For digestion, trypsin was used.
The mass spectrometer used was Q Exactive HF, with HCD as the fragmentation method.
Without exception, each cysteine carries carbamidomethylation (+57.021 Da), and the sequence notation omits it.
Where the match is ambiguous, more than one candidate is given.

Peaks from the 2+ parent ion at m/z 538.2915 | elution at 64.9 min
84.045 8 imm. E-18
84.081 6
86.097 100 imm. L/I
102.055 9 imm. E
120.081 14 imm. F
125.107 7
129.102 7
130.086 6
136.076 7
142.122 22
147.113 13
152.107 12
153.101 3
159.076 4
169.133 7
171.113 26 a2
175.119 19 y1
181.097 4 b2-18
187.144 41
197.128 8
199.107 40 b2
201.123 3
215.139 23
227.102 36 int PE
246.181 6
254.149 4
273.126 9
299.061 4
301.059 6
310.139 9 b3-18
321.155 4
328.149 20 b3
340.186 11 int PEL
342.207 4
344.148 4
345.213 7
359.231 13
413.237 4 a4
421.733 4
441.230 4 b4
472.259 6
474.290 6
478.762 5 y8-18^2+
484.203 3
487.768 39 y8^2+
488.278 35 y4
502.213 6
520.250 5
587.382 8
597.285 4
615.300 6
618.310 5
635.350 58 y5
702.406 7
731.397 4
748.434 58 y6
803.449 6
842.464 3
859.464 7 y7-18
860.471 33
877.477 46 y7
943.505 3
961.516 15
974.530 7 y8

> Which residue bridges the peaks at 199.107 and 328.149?
Gap: 129.042 | Match: glutamate (E) | Residue mass: 129.043

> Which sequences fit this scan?
TPELFEAIR [99%]

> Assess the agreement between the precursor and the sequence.
Since the calculated m/z is 538.2928, the error works out to -2.3 ppm.

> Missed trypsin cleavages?
No, none.

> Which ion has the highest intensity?
The m/z 86.097 peak is imm. L/I, meaning the immonium ion of leucine or isoleucine.

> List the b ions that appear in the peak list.
b2, b3 and b4.